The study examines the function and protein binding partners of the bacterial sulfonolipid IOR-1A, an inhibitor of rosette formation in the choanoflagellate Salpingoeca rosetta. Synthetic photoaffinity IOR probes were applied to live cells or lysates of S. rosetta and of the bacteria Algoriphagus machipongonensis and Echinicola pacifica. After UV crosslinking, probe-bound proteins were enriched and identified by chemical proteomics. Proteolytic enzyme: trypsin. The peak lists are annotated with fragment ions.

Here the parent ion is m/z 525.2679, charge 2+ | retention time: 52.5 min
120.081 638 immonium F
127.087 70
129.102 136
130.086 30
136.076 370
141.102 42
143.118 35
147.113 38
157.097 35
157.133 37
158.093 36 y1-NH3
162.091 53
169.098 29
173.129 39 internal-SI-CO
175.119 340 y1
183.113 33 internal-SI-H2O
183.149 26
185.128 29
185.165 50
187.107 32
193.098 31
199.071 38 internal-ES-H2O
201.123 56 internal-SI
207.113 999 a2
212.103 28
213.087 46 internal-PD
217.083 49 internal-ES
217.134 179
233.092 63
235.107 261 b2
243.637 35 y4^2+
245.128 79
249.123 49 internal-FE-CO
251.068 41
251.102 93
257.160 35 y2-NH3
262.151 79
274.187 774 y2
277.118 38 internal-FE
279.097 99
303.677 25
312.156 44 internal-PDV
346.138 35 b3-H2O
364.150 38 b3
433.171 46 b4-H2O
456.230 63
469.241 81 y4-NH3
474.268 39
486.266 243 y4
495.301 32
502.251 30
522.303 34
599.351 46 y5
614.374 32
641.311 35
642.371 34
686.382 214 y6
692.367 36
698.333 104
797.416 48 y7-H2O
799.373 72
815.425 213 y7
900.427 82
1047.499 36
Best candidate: SFESIPDVR
Certainty: confident, 99%
Calculated mass: 1048.5189 Da
Precursor error: +2.2 ppm
Share of listed intensity explained: 65%
Cleavages seen: 6 of 8
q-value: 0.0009
Protein's organism: Salpingoeca rosetta
Measured neutral mass: 1048.521 Da
Order not shown by the fragments: S1-F2, P6-D7
Further peaks fit a co-eluting peptide: YDFPFTTGGQGHSR [z=3] - y2 at 262.151, b2 at 279.097, y4 at 456.230, y6 at 641.311, y7 at 698.333, y9 at 900.427, y10 at 1047.499